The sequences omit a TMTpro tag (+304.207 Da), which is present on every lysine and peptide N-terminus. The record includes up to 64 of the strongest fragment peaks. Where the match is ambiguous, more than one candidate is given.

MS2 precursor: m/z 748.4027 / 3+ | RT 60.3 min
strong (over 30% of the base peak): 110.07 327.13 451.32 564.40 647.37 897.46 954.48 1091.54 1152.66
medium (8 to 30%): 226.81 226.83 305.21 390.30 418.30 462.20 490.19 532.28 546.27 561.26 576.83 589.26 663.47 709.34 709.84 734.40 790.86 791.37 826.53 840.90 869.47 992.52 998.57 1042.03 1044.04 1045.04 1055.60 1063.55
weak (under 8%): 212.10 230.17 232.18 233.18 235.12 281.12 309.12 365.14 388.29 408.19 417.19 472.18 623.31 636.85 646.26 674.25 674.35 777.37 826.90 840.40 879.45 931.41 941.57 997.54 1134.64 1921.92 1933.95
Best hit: INDSYGHPGGDYVLK (prob. 0.99)
Modified residues: only the fixed ones
Theoretical neutral mass: 2242.1879 Da
Mass error: -0.7 ppm
Explained intensity: 80%
Bonds covered: 13 of 14
Species: Bdellovibrio bacteriovorus
Peak assignments:
110.07  immonium H
212.10  internal PGG
235.12  internal HP
305.21  whole tag
327.13  internal PGGD
390.30  a1
418.30  b1
451.32  y1
490.19  internal PGGDY
546.27  b7++
564.40  y2
576.83  y8++
589.26  internal PGGDYV
623.31  b9++
647.37  b3
663.47  y3
709.34  b11++
709.84  b11++ 13C
734.40  b4
790.86  b12++
791.37  b12++ 13C
826.53  y4
840.40  b13++
840.90  b13++ 13C
869.47  a5
879.45  b5-H2O
897.46  b5
941.57  y5
954.48  b6
998.57  y6
1055.60  y7
1063.55  a7
1091.54  b7
1134.64  y8-H2O
1152.66  y8

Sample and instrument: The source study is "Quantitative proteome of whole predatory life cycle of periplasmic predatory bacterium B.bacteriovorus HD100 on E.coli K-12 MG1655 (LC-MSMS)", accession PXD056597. This sample is of Bdellovibrio bacteriovorus HD100 origin. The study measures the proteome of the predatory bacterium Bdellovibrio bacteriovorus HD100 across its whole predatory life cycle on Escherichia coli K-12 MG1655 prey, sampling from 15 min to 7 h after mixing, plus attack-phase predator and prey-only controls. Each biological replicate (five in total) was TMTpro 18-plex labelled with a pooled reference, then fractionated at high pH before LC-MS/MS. Protease for the digest: trypsin. Tandem mass spectra were obtained on Orbitrap Fusion Lumos.